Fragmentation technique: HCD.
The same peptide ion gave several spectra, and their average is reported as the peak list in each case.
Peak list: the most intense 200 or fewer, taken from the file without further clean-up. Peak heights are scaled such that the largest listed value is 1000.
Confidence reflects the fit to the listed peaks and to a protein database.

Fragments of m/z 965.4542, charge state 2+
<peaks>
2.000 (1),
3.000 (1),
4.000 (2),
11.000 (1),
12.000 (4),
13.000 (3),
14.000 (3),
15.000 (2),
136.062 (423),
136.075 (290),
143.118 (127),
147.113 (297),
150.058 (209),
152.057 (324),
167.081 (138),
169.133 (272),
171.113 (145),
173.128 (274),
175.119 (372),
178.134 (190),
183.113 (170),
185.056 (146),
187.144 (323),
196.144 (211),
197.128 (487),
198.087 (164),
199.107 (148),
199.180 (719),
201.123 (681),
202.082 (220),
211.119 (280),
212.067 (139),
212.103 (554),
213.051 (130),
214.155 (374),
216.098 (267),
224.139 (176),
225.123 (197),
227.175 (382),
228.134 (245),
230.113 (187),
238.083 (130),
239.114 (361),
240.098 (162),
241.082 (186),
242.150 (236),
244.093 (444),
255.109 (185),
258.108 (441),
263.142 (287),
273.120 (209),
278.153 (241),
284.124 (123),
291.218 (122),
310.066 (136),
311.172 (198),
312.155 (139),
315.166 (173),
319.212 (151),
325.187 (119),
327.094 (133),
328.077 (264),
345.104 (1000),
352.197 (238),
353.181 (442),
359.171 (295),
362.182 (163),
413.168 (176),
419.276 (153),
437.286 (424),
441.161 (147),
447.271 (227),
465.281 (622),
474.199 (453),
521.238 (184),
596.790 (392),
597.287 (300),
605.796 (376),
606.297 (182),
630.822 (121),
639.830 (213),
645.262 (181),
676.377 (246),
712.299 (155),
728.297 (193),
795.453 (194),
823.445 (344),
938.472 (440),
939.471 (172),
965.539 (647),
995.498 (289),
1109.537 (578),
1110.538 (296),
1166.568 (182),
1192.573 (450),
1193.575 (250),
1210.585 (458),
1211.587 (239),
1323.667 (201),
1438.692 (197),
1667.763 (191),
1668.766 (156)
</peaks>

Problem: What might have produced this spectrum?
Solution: IITHPNFN(+0.98)GNTLDNDIM [0.99]

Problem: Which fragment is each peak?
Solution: 150.06 y1 | 199.18 a2 | 227.18 b2 | 255.11 internal-GNT-H2O | 263.14 y2 | 273.12 internal-GNT | 345.10 internal-DND | 352.20 internal-ITH | 359.17 internal-PNF | 437.29 a4 | 447.27 b4-H2O | 465.28 b4 | 474.20 y4-H2O | 596.79 b11-H2O²⁺ | 597.29 b11-H2O²⁺ 13C | 605.80 b11²⁺ | 606.30 b11²⁺ 13C | 645.26 internal-PNFN(+0.98)GN | 676.38 b6 | 795.45 a7 | 823.45 b7 | 938.47 b8 | 939.47 b8 13C | 995.50 b9 | 1109.54 b10 | 1110.54 b10 13C | 1192.57 b11-H2O | 1193.58 b11-H2O 13C | 1210.59 b11 | 1211.59 b11 13C | 1323.67 b12 | 1438.69 b13 | 1667.76 b15 | 1668.77 b15 13C

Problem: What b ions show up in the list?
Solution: b2, b4, b6, b7, b8, b9, b10, b11, b12, b13 and b15.